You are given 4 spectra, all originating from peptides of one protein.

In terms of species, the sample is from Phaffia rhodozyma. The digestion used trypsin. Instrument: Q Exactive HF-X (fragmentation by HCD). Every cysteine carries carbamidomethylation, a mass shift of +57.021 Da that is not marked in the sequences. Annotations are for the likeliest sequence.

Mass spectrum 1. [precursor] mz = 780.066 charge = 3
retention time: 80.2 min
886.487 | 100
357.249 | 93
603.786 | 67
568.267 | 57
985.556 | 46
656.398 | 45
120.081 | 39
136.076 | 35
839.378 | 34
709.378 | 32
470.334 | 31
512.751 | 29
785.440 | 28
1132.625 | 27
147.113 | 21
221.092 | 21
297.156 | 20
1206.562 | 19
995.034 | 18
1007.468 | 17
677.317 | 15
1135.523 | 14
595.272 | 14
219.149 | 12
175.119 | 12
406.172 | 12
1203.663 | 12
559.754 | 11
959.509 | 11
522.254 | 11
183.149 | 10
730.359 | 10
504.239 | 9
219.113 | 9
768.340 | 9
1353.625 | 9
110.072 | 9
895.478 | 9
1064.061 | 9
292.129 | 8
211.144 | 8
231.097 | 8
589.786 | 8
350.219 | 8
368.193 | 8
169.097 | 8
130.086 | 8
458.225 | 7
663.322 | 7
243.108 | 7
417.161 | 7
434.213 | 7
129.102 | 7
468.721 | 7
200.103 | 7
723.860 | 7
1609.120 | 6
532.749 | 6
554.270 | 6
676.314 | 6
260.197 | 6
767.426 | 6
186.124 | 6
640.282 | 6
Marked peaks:
y1 +K	147.113
y2 +I	260.197
y3 +P	357.249
y4 +L	470.334
y6 +GE	656.398
y7 +E	785.440
y8 +T	886.487
y9 +V	985.556
y10 +F	1132.625
y11 +A	1203.663
b2 +YG	221.092
b3 +A	292.129
b4 +N	406.172
b6 +PH	640.282
b7 +Q	768.340
b8 +A	839.378
b9++ +P	468.721
b10 +A	1007.468
b10++	504.239
b11 +Q	1135.523
b11++	568.267
b12 +A	1206.562
b12++	603.786
b13 +F	1353.625
b13++	677.317
y1-H2O	129.102
y1-NH3	130.086
y7-H2O	767.426
b11-NH3++	559.754
b12-NH3++	595.272
internal AP	169.097
internal LP-CO	183.149
internal QA	200.103
internal LP	211.144
internal AF	219.113
internal TE	231.097
internal GAN	243.108
internal QAP	297.156
internal QAPA	368.193
internal TEGE	417.161
internal PHQA	434.213
immonium H	110.072
immonium F	120.081
immonium Y	136.076
Likeliest peptide: YGANPHQAPAQAFVTEGELPIK
P(correct): 0.99

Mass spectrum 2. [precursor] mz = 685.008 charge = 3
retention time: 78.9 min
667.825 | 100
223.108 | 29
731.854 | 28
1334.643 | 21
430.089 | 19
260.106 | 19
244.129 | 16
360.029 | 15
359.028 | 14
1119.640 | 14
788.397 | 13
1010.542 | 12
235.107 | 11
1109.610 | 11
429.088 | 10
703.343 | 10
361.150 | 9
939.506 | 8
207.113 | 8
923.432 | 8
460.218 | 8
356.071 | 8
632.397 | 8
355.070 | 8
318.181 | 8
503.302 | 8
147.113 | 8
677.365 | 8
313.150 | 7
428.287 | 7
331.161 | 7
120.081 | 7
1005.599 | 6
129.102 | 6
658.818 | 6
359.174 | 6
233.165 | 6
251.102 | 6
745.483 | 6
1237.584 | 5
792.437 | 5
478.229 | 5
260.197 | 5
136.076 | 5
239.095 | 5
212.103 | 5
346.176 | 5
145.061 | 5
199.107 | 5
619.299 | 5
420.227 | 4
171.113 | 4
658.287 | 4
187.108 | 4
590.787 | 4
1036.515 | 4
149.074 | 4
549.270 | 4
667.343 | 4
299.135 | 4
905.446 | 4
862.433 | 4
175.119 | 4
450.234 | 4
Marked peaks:
y1 +K	147.113
y2 +I	260.197
y3 +C	420.227
y4 +E	549.270
y5 +K	677.365
y7 +MD	923.432
y8 +I	1036.515
y10++ +GS	590.787
y11 +G	1237.584
y11++	619.299
y12 +P	1334.643
y12++	667.825
y13++ +A	703.343
y14++ +G	731.854
y15++ +I	788.397
y17++ +SF	905.446
b2 +SG	145.061
b3 +V	244.129
b4 +S	331.161
b5 +F	478.229
y1-H2O	129.102
y12-H2O++	658.818
b4-H2O	313.150
b5-H2O	460.218
a5	450.234
internal IG	171.113
internal VS	187.108
internal SF-CO	207.113
internal PGG	212.103
internal SF	235.107
internal PGGS	299.135
internal FIG	318.181
immonium F	120.081
Likeliest peptide: SGVSFIGAPGGSIMDKECIK
P(correct): 0.99
Further peaks fit a co-eluting peptide: SYGGPYLTATVLK/2 at m/z 685.37, with b2 251.102, y6 632.397, y7 745.483, y9 1005.599, y11 1119.640

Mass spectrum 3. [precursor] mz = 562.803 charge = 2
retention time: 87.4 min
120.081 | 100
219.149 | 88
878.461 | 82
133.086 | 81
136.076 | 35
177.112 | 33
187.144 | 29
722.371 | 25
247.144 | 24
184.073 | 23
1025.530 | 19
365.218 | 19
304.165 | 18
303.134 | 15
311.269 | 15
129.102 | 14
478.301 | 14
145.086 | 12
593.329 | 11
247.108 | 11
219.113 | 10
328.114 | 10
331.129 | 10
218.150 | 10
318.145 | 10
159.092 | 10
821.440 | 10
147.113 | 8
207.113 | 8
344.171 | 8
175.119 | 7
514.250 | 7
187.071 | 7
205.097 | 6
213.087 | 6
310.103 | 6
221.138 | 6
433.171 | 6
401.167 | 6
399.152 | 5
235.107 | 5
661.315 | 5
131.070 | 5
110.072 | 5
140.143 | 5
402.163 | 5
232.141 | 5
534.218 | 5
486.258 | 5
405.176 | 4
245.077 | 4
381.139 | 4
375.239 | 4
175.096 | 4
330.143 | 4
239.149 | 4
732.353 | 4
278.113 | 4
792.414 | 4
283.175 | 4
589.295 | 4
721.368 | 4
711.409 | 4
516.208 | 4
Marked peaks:
y1 +K	147.113
y2 +A	218.150
y3 +F	365.218
y4 +L	478.301
y5 +D	593.329
y6 +E	722.371
y7 +V	821.440
y8 +G	878.461
y9 +F	1025.530
b2 +VF	247.144
b3 +G	304.165
y1-H2O	129.102
a2	219.149
internal FG	205.097
internal FA	219.113
internal ED	245.077
internal GVED	401.167
immonium F	120.081
Likeliest peptide: VFGVEDLFAK
P(correct): 0.99

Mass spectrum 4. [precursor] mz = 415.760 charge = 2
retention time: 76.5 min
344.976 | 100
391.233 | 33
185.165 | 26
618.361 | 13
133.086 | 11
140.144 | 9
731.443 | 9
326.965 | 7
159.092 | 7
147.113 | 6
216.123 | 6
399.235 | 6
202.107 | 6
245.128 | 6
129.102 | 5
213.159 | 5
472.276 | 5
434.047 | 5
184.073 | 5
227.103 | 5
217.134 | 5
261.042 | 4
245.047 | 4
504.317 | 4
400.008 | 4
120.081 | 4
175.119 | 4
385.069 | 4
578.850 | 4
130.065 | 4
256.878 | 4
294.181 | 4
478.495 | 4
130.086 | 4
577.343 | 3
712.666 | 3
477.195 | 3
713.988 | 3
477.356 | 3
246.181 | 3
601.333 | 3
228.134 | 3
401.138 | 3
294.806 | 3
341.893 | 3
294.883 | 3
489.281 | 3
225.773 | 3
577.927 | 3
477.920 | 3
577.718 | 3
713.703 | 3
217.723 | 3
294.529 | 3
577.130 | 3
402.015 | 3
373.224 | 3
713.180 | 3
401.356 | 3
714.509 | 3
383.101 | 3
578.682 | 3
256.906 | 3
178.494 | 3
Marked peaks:
y1 +K	147.113
y2 +F	294.181
y3 +P	391.233
y4 +L	504.317
y5 +N	618.361
y6 +L	731.443
b2 +VL	213.159
y1-H2O	129.102
y1-NH3	130.086
y3-H2O	373.224
y5-NH3	601.333
a2	185.165
immonium F	120.081
Likeliest peptide: VLNLPFK
P(correct): 0.99

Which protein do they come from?
Aicarft impchase bienzyme (ADE10, A0A0F7SIV7).

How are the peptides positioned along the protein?
YGANPHQAPAQAFVTEGELPIK (218-239), VFGVEDLFAK (299-308), VLNLPFK (488-494), SGVSFIGAPGGSIMDKECIK (571-590).

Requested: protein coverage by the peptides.
Of 609 residues, they cover 59 (10%).